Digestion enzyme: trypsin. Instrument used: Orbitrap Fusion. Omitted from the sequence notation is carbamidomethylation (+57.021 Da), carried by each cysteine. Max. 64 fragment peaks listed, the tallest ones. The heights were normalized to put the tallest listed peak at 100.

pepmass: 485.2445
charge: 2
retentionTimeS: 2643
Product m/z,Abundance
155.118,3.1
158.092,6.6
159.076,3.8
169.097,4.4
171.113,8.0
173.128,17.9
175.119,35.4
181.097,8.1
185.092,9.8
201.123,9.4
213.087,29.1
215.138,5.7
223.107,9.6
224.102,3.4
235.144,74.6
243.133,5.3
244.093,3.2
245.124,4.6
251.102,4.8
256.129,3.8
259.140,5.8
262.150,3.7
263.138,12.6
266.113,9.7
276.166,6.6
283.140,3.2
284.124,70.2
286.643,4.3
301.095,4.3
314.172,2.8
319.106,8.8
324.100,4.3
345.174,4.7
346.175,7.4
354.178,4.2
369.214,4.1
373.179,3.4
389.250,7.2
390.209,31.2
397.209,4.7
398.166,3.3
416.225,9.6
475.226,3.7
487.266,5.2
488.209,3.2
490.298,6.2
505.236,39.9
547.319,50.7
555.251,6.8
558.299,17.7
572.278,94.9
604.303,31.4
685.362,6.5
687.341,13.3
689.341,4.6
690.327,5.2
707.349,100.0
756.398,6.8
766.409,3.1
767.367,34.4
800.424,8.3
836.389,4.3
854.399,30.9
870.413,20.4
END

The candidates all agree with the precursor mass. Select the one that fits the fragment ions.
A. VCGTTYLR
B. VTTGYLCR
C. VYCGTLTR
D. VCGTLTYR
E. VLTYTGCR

Choice C, VYCGTLTR. Matching the b and y ions to the spectrum gives 2 for A, 3 for B, 9 for C, 2 for D and 2 for E.

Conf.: confident, 99%
Matched peaks:
| m/z | ion |
|---|---|
| 158.092 | y1-NH3 |
| 175.119 | y1 |
| 235.144 | a2 |
| 259.140 | y2-NH3 |
| 263.138 | b2 |
| 276.166 | y2 |
| 301.095 | internal-CGT-H2O |
| 319.106 | internal-CGT |
| 345.174 | y6-H2O²⁺ |
| 354.178 | y6²⁺ |
| 389.250 | y3 |
| 490.298 | y4 |
| 547.319 | y5 |
| 689.341 | y6-H2O |
| 690.327 | y6-NH3 |
| 707.349 | y6 |
| 870.413 | y7 |
Likely co-fragmented peptide: AVLEAAPSGR (2+), giving b2 171.113, y4 416.225, y6 558.299, y7 687.341, y8 800.424